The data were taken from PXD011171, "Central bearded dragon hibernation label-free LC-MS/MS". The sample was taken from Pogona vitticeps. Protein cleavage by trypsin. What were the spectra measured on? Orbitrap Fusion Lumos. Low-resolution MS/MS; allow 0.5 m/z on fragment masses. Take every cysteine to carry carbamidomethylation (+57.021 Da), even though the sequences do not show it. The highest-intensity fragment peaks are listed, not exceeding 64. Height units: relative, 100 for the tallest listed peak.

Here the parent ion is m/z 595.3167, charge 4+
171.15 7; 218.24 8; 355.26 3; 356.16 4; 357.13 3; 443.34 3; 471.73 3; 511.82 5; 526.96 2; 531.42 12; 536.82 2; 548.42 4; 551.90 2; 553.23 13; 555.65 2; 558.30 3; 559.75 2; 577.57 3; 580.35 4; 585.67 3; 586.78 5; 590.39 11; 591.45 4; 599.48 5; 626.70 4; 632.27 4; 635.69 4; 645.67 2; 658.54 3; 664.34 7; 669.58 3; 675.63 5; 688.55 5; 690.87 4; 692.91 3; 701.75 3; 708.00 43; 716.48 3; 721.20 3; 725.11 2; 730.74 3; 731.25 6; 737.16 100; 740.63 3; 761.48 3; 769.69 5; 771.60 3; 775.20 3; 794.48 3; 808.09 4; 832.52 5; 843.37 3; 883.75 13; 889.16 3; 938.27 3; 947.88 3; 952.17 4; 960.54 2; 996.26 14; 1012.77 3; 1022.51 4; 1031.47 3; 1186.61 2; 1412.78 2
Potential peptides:
1. AVSPEEPKKPEPEKAETVVDAK (0.99)
Theoretical neutral mass: 2377.2377 Da; Intensity explained: 51%; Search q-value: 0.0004; Observed mass: 2377.238 Da
Matched peaks:
171.15 → b(2)
218.24 → y(2)
355.26 → b(4)
531.42 → y(5)
658.54 → y(12)^2
708.00 → y(19)^3
737.16 → y(20)^3
761.48 → y(7)
832.52 → y(8)
883.75 → y(16)^2
960.54 → y(9)
1012.77 → y(18)^2
1186.61 → y(11)
1412.78 → y(13)